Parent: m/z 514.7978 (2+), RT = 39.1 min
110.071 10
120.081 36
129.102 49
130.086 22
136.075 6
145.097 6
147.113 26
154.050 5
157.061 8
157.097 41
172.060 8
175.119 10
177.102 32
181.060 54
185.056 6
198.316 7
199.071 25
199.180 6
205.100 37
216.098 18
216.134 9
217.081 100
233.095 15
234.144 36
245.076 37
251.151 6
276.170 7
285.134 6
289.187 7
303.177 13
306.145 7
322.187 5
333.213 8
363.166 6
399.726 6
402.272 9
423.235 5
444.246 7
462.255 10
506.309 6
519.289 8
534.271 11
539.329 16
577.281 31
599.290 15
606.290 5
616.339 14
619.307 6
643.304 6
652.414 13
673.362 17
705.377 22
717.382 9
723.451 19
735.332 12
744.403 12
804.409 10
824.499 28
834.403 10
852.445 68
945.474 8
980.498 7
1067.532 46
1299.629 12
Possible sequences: {"GFTALHLAAK": "99%"}
PTMs: none
Formula: C48H77N13O12
Monoisotopic mass: 1027.5815 Da
Precursor mass error: -0.4 ppm
Backbone bonds with an ion: 7 of 9
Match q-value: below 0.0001
Neutral mass: 1027.581 Da
Residues the ladder does not order: G1-F2
Identified fragments: 110.071 is Imm-H | 120.081 is Imm-F | 129.102 is y1-H2O+ | 130.086 is y1-NH3+ | 147.113 is y1+ | 177.102 is a2+ | 205.100 is b2+ | 289.187 is y3+ | 306.145 is b3+ | 322.187 is int. ALH | 402.272 is y4+ | 423.235 is int. TALH | 539.329 is y5+ | 652.414 is y6+ | 723.451 is y7+ | 824.499 is y8+
Probably co-isolated: DETMSQFKDEVSK [z=3] - 234.144 is y2+ | 245.076 is b2+ | 333.213 is y3+ | 462.255 is y4+ | 577.281 is y5+ | 705.377 is y6+ | 852.445 is y7+ | 980.498 is y8+ | 1067.532 is y9+ | 1299.629 is y11+

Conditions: The sample was sourced from Schistosoma mansoni. Conditions of this sample: material: esophageal fragment of adult worm; time: adult, 45 days after mouse infection. Proteolysis: trypsin. Spectra from Q Exactive HF.